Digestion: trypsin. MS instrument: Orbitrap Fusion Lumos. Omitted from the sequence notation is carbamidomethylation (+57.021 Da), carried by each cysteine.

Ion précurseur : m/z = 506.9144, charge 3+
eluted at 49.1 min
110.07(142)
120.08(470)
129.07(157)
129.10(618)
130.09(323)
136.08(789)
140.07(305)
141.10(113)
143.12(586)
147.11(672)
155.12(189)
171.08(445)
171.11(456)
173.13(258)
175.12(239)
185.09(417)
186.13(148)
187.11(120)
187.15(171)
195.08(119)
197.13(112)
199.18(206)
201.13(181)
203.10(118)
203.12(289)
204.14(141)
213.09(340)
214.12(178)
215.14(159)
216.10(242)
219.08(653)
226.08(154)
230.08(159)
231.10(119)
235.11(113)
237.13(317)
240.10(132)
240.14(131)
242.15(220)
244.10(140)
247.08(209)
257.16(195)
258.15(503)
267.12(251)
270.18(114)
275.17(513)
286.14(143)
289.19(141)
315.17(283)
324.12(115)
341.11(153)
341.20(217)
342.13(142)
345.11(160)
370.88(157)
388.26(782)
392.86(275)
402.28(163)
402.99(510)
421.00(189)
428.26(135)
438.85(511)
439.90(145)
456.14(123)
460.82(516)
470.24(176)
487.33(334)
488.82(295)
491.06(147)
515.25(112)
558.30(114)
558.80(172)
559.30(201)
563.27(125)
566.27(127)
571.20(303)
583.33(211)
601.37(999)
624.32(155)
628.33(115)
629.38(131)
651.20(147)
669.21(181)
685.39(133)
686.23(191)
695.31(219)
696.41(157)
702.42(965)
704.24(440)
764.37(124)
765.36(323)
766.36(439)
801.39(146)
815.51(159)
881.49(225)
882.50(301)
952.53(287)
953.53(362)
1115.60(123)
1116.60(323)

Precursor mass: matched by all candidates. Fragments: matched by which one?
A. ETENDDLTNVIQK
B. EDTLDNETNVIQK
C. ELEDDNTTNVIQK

It's A: ETENDDLTNVIQK.

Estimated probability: 0.99
Ions assigned: {"129.10": "y1-H2O+", "130.09": "y1-NH3+", "147.11": "y1+", "203.10": "a2+", "213.09": "b2-H2O+", "231.10": "b2+", "257.16": "y2-H2O+", "258.15": "y2-NH3+", "275.17": "y2+", "315.17": "internal-TNV", "342.13": "b3-H2O+", "345.11": "internal-NDD", "388.26": "y3+", "428.26": "internal-LTNV", "487.33": "y4+", "571.20": "b5-H2O+", "601.37": "y5+", "685.39": "y6-NH3+", "686.23": "b6-H2O+", "702.42": "y6+", "704.24": "b6+", "815.51": "y7+"}